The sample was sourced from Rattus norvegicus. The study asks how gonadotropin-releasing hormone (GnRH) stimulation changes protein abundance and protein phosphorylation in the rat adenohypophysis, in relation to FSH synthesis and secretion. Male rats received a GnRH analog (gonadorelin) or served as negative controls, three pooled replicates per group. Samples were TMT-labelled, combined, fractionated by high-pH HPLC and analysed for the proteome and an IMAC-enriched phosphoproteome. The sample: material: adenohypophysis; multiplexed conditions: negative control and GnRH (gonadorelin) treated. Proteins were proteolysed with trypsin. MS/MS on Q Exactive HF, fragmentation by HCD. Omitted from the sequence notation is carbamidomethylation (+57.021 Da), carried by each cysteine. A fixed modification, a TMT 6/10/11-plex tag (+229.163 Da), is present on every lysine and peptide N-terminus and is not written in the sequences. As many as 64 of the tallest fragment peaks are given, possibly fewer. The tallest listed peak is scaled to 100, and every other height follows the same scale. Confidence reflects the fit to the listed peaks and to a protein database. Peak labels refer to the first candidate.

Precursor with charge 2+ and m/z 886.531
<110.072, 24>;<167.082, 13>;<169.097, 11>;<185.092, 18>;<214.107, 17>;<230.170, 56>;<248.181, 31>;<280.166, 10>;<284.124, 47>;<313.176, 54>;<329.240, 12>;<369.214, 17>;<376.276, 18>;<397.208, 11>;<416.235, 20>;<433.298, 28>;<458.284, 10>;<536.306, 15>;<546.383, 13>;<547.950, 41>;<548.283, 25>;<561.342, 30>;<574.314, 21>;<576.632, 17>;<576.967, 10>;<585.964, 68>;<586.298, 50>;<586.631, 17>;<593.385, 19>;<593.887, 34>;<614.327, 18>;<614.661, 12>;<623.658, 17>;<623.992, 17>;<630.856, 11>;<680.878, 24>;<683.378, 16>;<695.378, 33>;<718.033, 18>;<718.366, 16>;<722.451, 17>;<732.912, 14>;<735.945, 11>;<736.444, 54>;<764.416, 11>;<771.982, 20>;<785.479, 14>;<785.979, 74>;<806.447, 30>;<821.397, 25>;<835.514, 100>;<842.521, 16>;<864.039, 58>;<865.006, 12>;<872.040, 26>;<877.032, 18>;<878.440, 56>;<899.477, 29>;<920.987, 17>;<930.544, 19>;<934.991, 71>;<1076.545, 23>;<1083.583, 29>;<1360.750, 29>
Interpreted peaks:
230.170  tag ion
416.235  b2
736.444  y6
842.521  b6
930.544  y8
Candidate: ADLVTLPPYVTVVR (0.60)
Neutral mass: 1771.047 Da